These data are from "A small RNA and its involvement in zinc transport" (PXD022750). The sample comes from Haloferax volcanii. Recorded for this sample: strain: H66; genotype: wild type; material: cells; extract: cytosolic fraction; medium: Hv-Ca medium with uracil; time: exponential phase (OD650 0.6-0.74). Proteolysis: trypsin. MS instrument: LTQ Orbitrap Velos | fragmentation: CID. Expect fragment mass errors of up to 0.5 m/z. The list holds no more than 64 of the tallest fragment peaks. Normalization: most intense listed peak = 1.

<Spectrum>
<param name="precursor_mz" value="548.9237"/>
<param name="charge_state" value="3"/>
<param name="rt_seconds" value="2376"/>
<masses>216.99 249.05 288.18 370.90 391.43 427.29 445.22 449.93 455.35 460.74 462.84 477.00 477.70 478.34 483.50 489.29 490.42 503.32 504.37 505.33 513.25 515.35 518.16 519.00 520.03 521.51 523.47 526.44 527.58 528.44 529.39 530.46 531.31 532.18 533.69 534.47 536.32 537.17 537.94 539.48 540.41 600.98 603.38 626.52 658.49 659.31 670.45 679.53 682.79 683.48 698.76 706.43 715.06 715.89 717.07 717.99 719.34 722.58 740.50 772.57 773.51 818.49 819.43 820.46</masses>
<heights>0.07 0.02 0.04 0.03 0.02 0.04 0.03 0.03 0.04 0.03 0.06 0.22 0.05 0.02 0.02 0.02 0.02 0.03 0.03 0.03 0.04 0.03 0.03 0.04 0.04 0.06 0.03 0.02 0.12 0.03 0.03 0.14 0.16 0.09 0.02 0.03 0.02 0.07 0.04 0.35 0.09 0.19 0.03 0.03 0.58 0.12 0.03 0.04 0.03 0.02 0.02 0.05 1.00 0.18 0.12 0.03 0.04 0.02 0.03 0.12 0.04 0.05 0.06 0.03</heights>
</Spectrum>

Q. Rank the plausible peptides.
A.
* TDIDM[+15.9949]EALHGEELR: 0.99

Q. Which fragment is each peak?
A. y12^2+ 715.06; y11^2+ 658.49; y12^3+ 477.00; y10^2+ 600.98; y13^2+ 772.57; y9^2+ 527.58; b2 216.99; y2 288.18; b4 445.22; y6 740.50; y5 603.38